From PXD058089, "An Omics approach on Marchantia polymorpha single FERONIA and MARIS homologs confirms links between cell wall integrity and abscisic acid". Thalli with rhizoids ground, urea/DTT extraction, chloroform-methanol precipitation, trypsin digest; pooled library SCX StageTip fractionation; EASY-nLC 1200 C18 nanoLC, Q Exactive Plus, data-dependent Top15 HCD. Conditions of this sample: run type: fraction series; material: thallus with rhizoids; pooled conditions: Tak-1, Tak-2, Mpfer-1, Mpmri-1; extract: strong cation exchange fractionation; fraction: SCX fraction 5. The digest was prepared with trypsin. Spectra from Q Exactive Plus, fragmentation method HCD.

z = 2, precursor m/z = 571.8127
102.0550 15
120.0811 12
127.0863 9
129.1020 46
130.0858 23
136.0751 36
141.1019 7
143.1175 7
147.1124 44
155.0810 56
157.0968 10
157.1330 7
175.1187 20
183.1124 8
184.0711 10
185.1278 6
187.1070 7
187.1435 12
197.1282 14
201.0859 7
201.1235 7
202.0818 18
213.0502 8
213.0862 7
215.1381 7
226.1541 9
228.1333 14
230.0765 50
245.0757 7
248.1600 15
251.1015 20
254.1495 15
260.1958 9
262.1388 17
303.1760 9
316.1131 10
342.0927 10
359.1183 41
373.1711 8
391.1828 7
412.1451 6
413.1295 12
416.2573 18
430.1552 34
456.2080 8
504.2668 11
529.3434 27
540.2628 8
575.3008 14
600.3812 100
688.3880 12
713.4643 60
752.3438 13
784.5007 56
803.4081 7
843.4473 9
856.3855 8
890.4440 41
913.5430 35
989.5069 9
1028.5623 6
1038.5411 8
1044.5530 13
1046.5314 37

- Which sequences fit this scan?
  * NDEAIALLQR: secure, 99%

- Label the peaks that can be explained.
  600.38: y5
713.46: y6
784.50: y7
230.08: b2
359.12: b3
913.54: y8
430.16: b4
529.34: y4
175.12: y1
416.26: y3
202.08: a2
102.06: immonium E
413.13: b4-NH3
316.11: internal DEA
342.09: b3-NH3
303.18: y2
213.05: b2-NH3
157.13: internal AI-CO
201.09: internal EA
245.08: internal DE
412.15: b4-H2O
185.13: internal AI
1028.56: y9

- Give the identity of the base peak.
  At m/z 600.3812: y5, corresponding to the last 5 residues (ALLQR), charge 1+.